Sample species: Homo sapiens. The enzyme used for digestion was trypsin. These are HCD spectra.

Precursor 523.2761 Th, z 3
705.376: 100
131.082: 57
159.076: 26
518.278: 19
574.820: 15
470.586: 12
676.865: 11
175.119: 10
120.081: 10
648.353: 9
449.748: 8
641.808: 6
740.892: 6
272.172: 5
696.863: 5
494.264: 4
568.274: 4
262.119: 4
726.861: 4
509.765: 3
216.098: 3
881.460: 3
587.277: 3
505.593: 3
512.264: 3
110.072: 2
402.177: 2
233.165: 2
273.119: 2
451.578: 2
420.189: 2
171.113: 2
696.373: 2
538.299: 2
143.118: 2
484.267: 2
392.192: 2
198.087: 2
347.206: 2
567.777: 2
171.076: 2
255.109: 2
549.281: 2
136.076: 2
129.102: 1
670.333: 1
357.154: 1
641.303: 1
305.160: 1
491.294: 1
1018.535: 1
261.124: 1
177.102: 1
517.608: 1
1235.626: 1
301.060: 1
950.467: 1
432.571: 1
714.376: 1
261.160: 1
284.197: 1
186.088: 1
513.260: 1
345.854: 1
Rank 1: SAGGFIHGFRYTVR
Est. probability: 99%
Other contenders: n/a
Elemental formula: C72H106N22O18; Monoisotopic mass: 1566.8055 Da; Matched intensity: 85%; Bonds covered: 9 of 13; Protein match: FAD-dependent oxidoreductase domain-containing protein 2 (FOXRED2, Q8IWF2); Organism: Homo sapiens; Neutral mass: 1566.806 Da
Marked peaks: imm H = 110.07; imm F = 120.08; a2 = 131.08; imm Y = 136.08; b2 = 159.08; y1 = 175.12; internal-AGG = 186.09; b3-H2O = 198.09; b3 = 216.10; internal-FI-CO = 233.17; b4-H2O = 255.11; internal-FI = 261.16; internal-GGF = 262.12; b4 = 273.12; a5 = 392.19; b5-H2O = 402.18; b5 = 420.19; y7++ = 449.75; y11+++ = 451.58; y12+++ = 470.59; y13+++ = 494.26; y8-NH3++ = 509.77; y8++ = 518.28; y4 = 538.30; y9++ = 574.82; y10++ = 648.35; b7 = 670.33; y11++ = 676.87; y12-H2O++ = 696.37; y12-NH3++ = 696.86; y12++ = 705.38; y13++ = 740.89; y7-NH3 = 881.46